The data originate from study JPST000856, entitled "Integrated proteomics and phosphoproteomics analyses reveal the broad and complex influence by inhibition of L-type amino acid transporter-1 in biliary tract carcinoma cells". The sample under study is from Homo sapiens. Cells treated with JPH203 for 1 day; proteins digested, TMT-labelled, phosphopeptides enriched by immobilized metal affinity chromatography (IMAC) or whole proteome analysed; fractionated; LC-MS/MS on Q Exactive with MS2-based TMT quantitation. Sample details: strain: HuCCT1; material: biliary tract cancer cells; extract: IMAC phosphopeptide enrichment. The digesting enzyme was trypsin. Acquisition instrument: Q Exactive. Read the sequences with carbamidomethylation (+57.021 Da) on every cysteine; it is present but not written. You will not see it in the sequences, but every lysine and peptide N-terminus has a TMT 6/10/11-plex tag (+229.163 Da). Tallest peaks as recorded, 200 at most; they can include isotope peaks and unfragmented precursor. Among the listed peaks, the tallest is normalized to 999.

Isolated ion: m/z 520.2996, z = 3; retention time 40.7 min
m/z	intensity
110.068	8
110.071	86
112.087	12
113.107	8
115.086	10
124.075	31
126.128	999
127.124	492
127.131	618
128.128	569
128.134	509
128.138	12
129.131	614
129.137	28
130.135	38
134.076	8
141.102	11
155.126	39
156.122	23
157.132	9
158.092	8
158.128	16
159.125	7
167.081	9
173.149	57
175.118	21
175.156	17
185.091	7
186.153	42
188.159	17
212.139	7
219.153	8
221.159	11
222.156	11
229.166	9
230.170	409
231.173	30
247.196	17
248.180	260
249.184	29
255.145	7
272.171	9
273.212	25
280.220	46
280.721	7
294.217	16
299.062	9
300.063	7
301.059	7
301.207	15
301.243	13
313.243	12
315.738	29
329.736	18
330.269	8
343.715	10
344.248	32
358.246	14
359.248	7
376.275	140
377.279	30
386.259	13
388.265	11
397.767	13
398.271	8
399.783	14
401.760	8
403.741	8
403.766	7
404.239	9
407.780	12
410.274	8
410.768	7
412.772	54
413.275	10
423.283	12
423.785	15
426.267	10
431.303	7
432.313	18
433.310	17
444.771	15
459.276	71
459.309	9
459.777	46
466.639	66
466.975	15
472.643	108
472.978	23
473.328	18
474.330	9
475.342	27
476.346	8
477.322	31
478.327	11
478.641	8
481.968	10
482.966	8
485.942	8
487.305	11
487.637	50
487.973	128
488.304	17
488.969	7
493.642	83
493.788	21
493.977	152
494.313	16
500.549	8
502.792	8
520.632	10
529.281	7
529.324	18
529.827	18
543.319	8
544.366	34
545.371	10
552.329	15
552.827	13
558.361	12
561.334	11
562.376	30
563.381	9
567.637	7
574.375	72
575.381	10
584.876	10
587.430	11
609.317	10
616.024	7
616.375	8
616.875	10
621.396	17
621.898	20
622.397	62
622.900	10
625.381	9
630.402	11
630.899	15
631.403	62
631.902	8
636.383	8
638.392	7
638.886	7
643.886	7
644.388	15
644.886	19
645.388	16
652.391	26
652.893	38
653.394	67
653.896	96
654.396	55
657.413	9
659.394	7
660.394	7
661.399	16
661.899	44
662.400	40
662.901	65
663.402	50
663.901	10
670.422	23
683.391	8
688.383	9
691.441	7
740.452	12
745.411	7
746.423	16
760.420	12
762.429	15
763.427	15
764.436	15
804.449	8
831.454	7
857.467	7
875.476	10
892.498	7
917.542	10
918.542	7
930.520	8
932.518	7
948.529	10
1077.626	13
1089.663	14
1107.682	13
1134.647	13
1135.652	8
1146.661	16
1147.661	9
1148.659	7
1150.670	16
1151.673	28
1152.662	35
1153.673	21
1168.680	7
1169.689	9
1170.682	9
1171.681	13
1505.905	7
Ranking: {"KQSDS(ph)VK": 0.85}
PTMs: phosphorylation on S5
Calculated mass: 1557.8736 Da
Precursor error: +2.2 ppm
Intensity explained: 57%
Bond coverage: 6 of 6
Precursor neutral mass: 1557.877 Da
Order not shown by the fragments: none
Fragment annotation:
126.13  reporter
127.13  reporter
129.13  reporter
128.13  reporter
128.13  reporter
127.12  reporter
230.17  tag ion
376.28  y1
459.28  b4^2+
487.64  prec-98^3+
459.78  b4^2+ isotope
130.14  reporter
544.37  y3-98
231.17  tag ion isotope
377.28  y1 isotope
129.14  reporter
475.34  y2
493.79  b5-98^2+
746.42  y5-98
294.22  b1^2+
358.25  b2^2+
128.14  reporter
587.43  b1
545.37  y3-98 isotope
917.54  b4
476.35  y2 isotope
543.32  b6-98^2+
401.76  b3^2+
659.39  y4-98
918.54  b4 isotope